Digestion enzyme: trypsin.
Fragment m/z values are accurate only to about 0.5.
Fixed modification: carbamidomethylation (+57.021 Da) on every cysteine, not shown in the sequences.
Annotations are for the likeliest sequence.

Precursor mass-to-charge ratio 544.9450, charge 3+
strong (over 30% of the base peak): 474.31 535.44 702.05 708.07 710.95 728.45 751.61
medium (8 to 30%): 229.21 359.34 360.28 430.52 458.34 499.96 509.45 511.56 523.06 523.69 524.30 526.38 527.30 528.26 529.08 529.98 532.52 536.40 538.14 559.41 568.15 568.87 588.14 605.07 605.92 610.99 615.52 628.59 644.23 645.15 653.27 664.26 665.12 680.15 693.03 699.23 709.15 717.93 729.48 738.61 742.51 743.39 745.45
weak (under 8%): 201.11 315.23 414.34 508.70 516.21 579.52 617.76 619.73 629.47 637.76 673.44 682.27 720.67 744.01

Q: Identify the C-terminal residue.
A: Arginine, i.e. R.

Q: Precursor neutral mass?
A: Mass (neutral) 1631.813 Da, computed as (m/z − 1.00728) × 3.

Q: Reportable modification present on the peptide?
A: None to report.

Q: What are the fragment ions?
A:
359.34 → y3
458.34 → y4
511.56 → y8++
559.41 → y5
637.76 → b10++
673.44 → b11++
702.05 → y11++
745.45 → y6
751.61 → y12++

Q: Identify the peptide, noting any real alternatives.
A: MVDEHLYWTVALR
Match probability: 99%
Alternative assignments: none found

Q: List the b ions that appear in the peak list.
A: b10 and b11.